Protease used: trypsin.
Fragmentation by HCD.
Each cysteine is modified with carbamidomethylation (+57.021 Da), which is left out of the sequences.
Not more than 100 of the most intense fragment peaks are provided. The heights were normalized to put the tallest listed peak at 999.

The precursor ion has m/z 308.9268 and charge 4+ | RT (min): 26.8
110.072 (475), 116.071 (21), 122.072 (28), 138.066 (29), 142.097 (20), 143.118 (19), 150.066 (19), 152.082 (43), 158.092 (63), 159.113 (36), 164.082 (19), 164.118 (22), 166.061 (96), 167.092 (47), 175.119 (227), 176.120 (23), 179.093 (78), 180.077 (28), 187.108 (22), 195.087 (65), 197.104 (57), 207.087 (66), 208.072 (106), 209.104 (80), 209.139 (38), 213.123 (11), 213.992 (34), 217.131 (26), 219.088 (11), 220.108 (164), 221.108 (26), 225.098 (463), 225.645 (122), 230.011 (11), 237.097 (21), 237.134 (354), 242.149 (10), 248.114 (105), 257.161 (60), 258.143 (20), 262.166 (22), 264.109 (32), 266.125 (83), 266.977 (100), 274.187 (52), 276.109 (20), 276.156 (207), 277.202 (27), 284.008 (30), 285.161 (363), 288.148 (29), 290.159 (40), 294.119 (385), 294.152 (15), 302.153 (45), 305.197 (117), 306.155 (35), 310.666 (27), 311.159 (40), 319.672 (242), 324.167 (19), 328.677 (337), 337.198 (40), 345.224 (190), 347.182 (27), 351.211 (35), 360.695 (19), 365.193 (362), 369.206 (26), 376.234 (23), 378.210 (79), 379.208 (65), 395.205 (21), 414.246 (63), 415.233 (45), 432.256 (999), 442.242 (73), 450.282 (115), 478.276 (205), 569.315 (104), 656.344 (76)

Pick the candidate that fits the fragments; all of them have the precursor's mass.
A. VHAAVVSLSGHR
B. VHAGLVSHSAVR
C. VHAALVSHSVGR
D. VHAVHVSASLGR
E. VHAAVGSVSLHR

B, peptide VHAGLVSHSAVR.

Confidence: secure, 99%
Peak assignments: 110.072 H immonium | 158.092 y1-NH3 | 159.113 int(VS-CO) | 175.119 y1 | 187.108 int(VS) | 197.104 int(SH-CO) | 207.087 int(SH-H2O) | 209.104 int(HA) | 209.139 a2 | 225.098 int(SH) | 237.134 b2 | 242.149 int(AGL) | 257.161 y2-NH3 | 258.143 int(SAV) | 266.125 int(HAG) | 274.187 y2 | 276.156 y5-H2O++ | 285.161 y5++ | 290.159 b3-H2O | 306.155 int(VSH-H2O) | 319.672 y6-H2O++ | 324.167 int(VSH) | 328.677 y6++ | 337.198 a4 | 345.224 y3 | 347.182 b4-H2O | 365.193 b4 | 369.206 y7-H2O++ | 378.210 y7++ | 379.208 int(HAGL) | 395.205 int(HSAV) | 414.246 y4-H2O | 415.233 y4-NH3 | 432.256 y4 | 450.282 a5 | 478.276 b5 | 569.315 y5 | 656.344 y6